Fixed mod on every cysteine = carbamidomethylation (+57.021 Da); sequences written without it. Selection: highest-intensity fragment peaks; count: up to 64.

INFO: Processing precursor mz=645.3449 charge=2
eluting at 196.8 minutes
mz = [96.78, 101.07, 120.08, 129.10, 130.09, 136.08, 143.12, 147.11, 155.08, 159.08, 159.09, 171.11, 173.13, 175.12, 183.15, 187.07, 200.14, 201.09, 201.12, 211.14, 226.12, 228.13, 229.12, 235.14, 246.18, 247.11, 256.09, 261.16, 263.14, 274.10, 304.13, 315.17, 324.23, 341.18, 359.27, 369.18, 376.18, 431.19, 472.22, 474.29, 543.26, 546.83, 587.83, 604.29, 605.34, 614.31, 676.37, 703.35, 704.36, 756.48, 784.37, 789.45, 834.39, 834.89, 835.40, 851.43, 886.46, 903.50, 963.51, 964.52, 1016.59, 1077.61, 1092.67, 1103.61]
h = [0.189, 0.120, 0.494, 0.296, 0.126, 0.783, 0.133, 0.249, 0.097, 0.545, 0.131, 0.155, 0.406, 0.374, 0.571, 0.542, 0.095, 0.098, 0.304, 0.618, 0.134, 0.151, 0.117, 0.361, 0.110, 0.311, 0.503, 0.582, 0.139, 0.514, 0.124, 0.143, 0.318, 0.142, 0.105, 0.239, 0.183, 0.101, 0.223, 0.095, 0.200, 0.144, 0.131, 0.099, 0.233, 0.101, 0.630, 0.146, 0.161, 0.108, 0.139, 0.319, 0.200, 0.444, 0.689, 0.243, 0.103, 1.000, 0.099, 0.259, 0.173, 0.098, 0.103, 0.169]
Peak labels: y1 +K 147.11, y2 +V 246.18, y3 +L 359.27, y4 +D 474.29, y5 +M 605.34, y6 +A 676.37, y7 +L 789.45, y8 +N 903.50, y9 +I 1016.59, y10 +S 1103.61, y11++ +A 587.83, b2 +DA 187.07, b3 +S 274.10, b6 +INL 614.31, y1-H2O 129.10, y1-NH3 130.09, b3-H2O 256.09, b4-H2O 369.18, a2 159.08, internal SIN 315.17, internal LAMD 431.19
Possible peptides:
  DASINLAMDLVK, 0.50
  DASINIAMDLVK, 0.50
Mass alone cannot separate the I and L versions.

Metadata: The sample was digested using trypsin. Instrument: Q Exactive, HCD.